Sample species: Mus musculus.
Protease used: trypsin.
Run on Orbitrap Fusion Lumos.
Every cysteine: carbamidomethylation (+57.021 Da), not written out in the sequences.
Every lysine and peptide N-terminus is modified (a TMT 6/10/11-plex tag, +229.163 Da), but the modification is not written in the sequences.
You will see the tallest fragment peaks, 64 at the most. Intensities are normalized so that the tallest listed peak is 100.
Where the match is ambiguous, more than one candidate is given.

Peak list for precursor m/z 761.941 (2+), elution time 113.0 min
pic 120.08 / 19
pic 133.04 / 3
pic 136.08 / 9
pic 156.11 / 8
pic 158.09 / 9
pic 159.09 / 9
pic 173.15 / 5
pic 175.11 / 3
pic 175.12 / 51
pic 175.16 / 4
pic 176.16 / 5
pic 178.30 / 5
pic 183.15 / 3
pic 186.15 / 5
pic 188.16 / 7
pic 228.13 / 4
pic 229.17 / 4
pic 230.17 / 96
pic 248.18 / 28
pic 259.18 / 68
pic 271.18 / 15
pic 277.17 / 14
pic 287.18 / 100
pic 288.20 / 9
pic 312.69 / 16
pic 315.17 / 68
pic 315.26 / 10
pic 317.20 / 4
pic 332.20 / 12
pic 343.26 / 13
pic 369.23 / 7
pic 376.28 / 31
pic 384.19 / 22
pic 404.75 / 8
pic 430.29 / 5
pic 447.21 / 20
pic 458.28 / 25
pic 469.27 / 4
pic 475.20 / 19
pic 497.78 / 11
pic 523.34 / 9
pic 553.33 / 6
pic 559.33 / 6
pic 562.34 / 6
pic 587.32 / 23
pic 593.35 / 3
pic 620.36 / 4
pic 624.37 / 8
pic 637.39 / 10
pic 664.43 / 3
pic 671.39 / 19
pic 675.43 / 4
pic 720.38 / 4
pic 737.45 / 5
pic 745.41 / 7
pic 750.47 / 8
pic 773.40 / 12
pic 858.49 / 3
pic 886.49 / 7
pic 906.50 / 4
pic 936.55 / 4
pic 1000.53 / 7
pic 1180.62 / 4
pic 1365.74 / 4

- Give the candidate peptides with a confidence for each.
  {"LDEWLNFK": "secure, 99%"}

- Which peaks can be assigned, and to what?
  120.08 F immonium, 159.09 W immonium, 230.17 tag ion, 315.26 a1, 343.26 b1, 376.28 y1, 430.29 a2, 458.28 b2, 523.34 y2, 559.33 a3, 587.32 b3, 620.36 y3-NH3, 637.39 y3, 745.41 a4, 750.47 y4, 773.40 b4, 858.49 a5, 886.49 b5, 936.55 y5, 1000.53 b6, 1180.62 y7
Probably mixed in: VSHALAEGLGVIACIGEK [z=3] - 553.33 b3, 562.34 y3, 624.37 b4, 675.43 y4, 737.45 b5, 906.50 y6